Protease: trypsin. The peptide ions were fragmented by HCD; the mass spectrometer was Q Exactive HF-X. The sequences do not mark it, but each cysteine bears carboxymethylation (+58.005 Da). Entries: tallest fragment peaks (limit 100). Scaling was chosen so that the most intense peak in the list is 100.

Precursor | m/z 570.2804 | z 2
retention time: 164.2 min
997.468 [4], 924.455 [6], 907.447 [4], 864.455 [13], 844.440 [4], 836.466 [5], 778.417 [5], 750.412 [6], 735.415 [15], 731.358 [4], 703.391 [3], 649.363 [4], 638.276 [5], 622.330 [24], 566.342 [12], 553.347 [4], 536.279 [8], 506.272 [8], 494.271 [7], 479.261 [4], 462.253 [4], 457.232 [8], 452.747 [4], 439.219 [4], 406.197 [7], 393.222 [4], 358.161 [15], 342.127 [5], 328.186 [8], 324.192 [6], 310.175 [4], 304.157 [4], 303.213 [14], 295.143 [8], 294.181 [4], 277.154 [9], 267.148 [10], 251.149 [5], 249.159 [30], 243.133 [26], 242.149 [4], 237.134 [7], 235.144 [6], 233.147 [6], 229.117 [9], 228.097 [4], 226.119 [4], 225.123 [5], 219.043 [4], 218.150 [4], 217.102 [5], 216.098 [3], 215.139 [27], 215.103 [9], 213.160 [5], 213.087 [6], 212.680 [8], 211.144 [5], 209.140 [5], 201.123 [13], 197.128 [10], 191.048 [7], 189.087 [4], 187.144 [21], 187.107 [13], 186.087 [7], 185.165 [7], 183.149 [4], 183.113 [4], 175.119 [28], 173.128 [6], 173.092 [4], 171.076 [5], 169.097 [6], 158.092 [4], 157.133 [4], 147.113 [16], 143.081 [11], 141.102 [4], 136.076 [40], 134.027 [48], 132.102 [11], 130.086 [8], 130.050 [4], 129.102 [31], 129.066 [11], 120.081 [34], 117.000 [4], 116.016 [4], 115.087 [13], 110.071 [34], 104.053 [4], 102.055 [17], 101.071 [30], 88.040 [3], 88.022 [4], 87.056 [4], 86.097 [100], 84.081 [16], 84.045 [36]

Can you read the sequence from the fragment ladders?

At charge 2+, a precursor m/z of 570.2804 gives a neutral mass of 1138.546 Da.

y series, read from the C-terminus, beginning at water plus a proton (19.018):
y1 175.119: +156.101 = R
y3 393.222: +218.103 = a gap (could be A + F, in either order)
y4 494.271: +101.049 = T
y5 622.330: +128.059 = Q
y6 735.415: +113.085 = L/I
y7 836.466: +101.051 = T
y8 997.468: +161.002 = C(+58.01)
Difference between MH+ and the last y ion: 142.09 = possibly A + A

Together the steps give [142.09]CTLQT[218.103]R, with each open stretch written as its mass. L = Leu or Ile.

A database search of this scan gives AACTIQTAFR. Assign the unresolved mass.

AA accounts for the 142.09 gap (calc. 142.074).
AF accounts for the 218.103 gap (calc. 218.106).
The whole peptide comes to 1138.544 Da, against 1138.546 measured.

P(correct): 99%
Peak assignments: 84.045 (Imm-Q-NH3), 86.097 (Imm-L/I), 101.071 (Imm-Q), 115.087 (a2), 120.081 (Imm-F), 143.081 (b2), 158.092 (y1-NH3), 175.119 (y1), 393.222 (y3), 494.271 (y4), 622.330 (y5), 735.415 (y6), 836.466 (y7), 997.468 (y8)
Likely interfering peptide: GCTATLGNFAK/2 at m/z 570.77, with 147.113 (y1), 218.150 (y2), 219.043 (b2), 479.261 (y4), 536.279 (y5), 649.363 (y6), 750.412 (y7)